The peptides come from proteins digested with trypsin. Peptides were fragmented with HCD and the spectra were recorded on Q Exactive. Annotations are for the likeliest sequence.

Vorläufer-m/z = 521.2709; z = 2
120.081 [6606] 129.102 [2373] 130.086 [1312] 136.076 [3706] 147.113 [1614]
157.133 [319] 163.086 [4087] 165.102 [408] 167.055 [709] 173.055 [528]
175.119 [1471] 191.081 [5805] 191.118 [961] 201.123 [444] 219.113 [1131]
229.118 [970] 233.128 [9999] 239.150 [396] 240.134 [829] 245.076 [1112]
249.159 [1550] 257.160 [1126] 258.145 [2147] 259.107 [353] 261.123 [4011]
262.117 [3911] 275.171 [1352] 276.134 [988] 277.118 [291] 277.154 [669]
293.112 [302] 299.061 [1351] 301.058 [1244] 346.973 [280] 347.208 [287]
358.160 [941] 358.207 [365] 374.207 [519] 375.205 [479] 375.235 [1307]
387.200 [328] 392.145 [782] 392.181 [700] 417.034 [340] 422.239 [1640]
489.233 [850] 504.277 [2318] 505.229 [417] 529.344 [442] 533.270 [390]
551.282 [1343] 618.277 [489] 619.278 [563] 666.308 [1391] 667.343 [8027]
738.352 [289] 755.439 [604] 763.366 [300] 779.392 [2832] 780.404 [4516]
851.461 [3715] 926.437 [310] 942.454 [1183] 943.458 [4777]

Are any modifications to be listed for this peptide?
Yes, it carries carbamylation on the N-terminus.

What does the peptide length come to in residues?
It contains 8 residues.

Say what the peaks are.
- y5, 667.34
- imm. F, 120.08
- b1, 191.08
- a1, 163.09
- b2, 262.12
- y7, 851.46
- imm. Y, 136.08
- y4, 504.28
- int(IY-CO), 249.16
- y1, 175.12
- y3, 375.24
- y2-NH3, 257.16
- int(IY), 277.15
- b3, 375.21
- int(TV), 201.12
- y3-NH3, 358.21
- int(YE), 293.11
- a3, 347.21

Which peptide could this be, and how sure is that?
(carb)-FAIYETVR, 90%